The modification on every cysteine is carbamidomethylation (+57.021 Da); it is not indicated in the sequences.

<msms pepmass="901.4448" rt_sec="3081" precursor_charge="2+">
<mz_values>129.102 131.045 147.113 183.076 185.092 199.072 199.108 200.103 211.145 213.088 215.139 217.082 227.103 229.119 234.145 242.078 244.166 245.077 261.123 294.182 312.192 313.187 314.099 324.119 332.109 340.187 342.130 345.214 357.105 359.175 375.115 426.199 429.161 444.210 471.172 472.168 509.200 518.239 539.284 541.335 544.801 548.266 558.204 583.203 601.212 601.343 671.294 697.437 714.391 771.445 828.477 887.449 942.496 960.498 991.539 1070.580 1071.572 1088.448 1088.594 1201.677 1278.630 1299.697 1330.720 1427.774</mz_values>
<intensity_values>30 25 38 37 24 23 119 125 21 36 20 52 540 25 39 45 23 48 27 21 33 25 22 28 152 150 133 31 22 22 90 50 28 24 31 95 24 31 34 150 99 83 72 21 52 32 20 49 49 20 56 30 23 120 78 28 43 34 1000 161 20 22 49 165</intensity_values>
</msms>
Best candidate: (carb)-SEDPELPYMRPPLSK, 99%
PTMs: carbamylation on the N-terminus
Calculated monoisotopic mass: 1800.8716 Da
Intensity explained: 77%
Species: Homo sapiens
Precursor neutral mass: 1800.875 Da
Annotation: y1-H2O 129.102 | b1 131.045 | y1 147.113 | DP-CO internal 185.092 | PE-CO internal 199.108 | LP internal 211.145 | DP internal 213.088 | ED-CO internal 217.082 | PE internal 227.103 | y2 234.145 | b2-H2O 242.078 | ED internal 245.077 | PY internal 261.123 | EDP-H2O internal 324.119 | PEL internal 340.187 | EDP internal 342.130 | b3-H2O 357.105 | b3 375.115 | EDPE internal 471.172 | b4 472.168 | y5 541.335 | y9²⁺ 544.801 | PYMR internal 548.266 | b5-H2O 583.203 | b5 601.212 | y10²⁺ 601.343 | b11-NH3²⁺ 671.294 | y6 697.437 | y12²⁺ 714.391 | y7 828.477 | y8 991.539 | y9-H2O 1070.580 | y9-NH3 1071.572 | y9 1088.594 | y10 1201.677 | y11 1330.720 | y12 1427.774

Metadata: The sample material stems from Homo sapiens. Sample details: clinical group: histologically normal; time: adult; material: monocytes; extract: basic reversed-phase peptide fractionation; method: basic reversed-phase fractionation, LTQ Orbitrap Elite; fraction: 10. Method used for fragmentation: HCD.